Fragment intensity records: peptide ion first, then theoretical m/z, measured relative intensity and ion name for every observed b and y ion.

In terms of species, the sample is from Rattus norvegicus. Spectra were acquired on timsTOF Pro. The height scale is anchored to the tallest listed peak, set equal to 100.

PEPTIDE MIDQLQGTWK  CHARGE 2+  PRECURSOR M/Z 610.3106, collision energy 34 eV
245.132	52	b(2)
333.192	55	y(2)
491.261	64	y(4)
601.301	20	b(5)
619.320	100	y(5)
729.360	12	b(6)
732.404	32	y(6)
786.381	37	b(7)
887.429	13	b(8)
975.489	11	y(8)

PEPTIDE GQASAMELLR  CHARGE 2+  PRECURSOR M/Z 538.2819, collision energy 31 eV
288.203	53	y(2)
401.287	49	y(3)
530.330	41	y(4)
661.370	62	y(5)
732.407	100	y(6)
819.439	88	y(7)
890.476	40	y(8)

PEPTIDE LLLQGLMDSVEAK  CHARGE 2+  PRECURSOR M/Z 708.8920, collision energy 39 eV
227.175	34	b(2)
340.259	44	b(3)
347.193	34	y(3)
468.318	100	b(4)
525.340	55	b(5)
533.293	45	y(5)
648.320	70	y(6)
779.360	48	y(7)
892.444	35	y(8)
949.466	48	y(9)
1077.525	31	y(10)
1190.609	58	y(11)